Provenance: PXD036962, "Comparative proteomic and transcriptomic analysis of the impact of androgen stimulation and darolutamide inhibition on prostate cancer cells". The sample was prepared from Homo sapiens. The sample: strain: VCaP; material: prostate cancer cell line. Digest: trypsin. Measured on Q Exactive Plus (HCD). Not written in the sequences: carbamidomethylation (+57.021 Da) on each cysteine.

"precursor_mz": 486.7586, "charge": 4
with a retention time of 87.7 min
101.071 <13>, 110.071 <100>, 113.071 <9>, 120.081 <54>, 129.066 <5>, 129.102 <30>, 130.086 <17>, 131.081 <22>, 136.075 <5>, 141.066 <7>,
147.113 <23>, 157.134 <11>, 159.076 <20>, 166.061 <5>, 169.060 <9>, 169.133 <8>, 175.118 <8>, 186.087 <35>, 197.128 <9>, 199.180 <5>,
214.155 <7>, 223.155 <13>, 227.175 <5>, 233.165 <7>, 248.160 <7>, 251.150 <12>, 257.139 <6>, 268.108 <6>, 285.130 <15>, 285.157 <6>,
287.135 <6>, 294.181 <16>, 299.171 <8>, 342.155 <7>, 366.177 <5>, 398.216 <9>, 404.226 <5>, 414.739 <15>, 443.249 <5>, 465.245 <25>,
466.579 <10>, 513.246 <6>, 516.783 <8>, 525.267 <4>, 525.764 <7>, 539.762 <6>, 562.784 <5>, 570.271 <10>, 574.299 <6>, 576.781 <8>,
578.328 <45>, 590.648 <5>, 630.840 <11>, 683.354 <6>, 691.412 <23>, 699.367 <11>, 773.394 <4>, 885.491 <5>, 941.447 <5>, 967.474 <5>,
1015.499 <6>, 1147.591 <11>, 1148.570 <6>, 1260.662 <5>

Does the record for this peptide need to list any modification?
No, nothing to report.

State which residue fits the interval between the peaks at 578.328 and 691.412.
Subtraction gives 113.084, which matches the residue mass of leucine or isoleucine (L/I) (113.084).

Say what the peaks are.
147.113 → y1
294.181 → y2
465.245 → y4
578.328 → y5
691.412 → y6
414.739 → y7^2
885.491 → y8
443.249 → y8^2
516.783 → y9^2
1147.591 → y10
574.299 → y10^2
1260.662 → y11
630.840 → y11^2
699.367 → y12^2
466.579 → y12^3
159.076 → b2
287.135 → b3
129.102 → y1-H2O
130.086 → y1-NH3
141.066 → b2-H2O
131.081 → a2
186.087 → int(GQ)
199.180 → int(IL-CO)
223.155 → int(HI-CO)
227.175 → int(IL)
251.150 → int(HI)
285.157 → int(LGN)
299.171 → int(GQL)
342.155 → int(FGH)
366.177 → int(HID)
398.216 → int(LFH)
513.246 → int(FHID)
101.071 → imm(Q)
110.071 → imm(H)
120.081 → imm(F)

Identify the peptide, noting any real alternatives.
TGQLFHIDFGHILGNFK (confidence 99%)

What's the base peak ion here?
Ion imm(H) is the peak at m/z 110.071: the immonium ion of histidine.

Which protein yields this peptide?
Phosphatidylinositol 4,5-bisphosphate 3-kinase catalytic subunit beta isoform (PIK3CB, P42338), residues 930 to 946.

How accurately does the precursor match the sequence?
The error is 0.0 ppm relative to the theoretical m/z of 486.7586.

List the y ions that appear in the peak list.
y1, y2, y4, y5, y6, y7, y8, y9, y10, y11 and y12.